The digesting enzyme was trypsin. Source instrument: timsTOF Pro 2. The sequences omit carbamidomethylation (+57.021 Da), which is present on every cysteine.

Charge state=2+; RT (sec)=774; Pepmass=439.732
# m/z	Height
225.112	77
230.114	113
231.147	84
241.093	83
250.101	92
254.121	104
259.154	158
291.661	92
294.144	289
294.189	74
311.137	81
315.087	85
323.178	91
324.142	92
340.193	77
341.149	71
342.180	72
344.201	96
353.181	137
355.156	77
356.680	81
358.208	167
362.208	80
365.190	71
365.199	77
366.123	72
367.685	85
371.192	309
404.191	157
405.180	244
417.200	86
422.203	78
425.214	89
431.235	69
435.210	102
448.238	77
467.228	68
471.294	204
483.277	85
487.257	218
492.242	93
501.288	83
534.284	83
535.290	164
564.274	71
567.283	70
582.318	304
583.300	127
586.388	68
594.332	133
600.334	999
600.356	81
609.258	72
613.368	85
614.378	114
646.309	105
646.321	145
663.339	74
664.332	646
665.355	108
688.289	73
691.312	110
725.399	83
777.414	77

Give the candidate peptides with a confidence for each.
TIELQM(ox)K (prob. 99%)

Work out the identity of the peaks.
294.144 -> y2 | 422.203 -> y3 | 535.290 -> y4 | 664.332 -> y5 | 777.414 -> y6 | 358.208 -> y3-CH4SO | 405.180 -> y3-NH3 | 471.294 -> y4-CH4SO | 600.334 -> y5-CH4SO | 646.321 -> y5-H2O